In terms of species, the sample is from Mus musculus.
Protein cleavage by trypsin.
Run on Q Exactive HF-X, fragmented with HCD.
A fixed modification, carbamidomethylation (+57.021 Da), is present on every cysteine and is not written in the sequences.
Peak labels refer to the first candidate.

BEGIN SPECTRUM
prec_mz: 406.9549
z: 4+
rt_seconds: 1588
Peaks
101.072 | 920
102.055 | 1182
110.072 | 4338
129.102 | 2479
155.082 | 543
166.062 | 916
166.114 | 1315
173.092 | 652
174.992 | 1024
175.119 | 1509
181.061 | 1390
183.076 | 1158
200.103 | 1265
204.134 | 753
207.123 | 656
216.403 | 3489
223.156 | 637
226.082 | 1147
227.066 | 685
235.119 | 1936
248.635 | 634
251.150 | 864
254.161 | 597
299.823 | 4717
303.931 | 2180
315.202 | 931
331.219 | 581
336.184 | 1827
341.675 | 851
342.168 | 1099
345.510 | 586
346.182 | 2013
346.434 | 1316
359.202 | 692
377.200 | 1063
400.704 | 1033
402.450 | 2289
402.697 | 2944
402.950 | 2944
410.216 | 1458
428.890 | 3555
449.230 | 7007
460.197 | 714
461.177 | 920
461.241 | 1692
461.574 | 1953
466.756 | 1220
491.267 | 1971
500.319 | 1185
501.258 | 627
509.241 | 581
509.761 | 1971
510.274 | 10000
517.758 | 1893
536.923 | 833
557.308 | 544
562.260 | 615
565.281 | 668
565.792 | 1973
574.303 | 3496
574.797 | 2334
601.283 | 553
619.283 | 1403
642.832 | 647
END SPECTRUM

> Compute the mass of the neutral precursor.
1623.790 Da, found by subtracting 1.00728 from the m/z and multiplying the difference by 4.

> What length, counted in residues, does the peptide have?
The peptide has 13 residues.

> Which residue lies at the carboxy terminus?
That is arginine (R).

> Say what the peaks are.
mz,ion
101.072,a1
102.055,imm(E)
110.072,imm(H)
166.114,y2++
175.119,y1
207.123,internal PH-CO
223.156,internal HL-CO
226.082,b2-H2O
227.066,b2-NH3
235.119,internal PH
251.150,internal HL
299.823,y7+++
331.219,y2
336.184,y5++
345.510,y8+++
346.182,y11++++
346.434,y11++++ isotope
400.704,y6++
402.450,precursor-H2O++++
402.697,precursor-NH3++++
402.950,precursor-NH3++++ isotope
428.890,y10+++
449.230,y7++
460.197,b4-H2O
461.177,b4-NH3
461.241,y11+++
461.574,y11+++ isotope
517.758,y8++
565.792,y9-NH3++
574.303,y9++
642.832,y10++

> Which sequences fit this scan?
QDPHLHPENPERR - 99%